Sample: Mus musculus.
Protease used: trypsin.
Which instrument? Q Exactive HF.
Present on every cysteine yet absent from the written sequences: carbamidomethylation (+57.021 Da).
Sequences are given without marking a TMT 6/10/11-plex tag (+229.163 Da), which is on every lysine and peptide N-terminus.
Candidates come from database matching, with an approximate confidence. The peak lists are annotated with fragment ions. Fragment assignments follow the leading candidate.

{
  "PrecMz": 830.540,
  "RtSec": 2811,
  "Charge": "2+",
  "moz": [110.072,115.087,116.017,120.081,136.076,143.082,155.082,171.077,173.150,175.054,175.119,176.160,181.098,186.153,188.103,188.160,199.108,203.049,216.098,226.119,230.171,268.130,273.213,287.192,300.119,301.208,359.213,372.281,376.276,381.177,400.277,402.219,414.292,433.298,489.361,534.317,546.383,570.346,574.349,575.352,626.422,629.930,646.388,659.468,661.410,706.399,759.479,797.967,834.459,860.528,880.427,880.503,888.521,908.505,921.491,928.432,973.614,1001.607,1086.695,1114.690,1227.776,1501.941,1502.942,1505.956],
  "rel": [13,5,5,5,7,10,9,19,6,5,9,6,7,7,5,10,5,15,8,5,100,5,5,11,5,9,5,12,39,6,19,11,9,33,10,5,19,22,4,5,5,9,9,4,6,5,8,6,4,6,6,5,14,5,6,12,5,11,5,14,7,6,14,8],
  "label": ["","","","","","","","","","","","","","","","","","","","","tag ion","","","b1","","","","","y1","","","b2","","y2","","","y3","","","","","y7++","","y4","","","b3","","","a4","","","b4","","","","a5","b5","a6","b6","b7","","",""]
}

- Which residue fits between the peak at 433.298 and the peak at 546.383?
  The interval measures 113.085 and matches leucine or isoleucine (L/I), residue mass 113.084.

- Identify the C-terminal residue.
  Lysine (K)

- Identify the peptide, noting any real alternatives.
  GDKELLIGK (0.99)

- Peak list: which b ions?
  b1, b2, b3, b4, b5, b6 and b7.

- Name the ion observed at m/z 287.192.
  m/z 287.192: b1, the first residue (G), charge 1+.

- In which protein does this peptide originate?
  Fibrinogen alpha chain (Fga, E9PV24), residues 385 to 393 (other genes whose proteins hold it: 1).

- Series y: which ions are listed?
  y1, y2, y3, y4 and y7.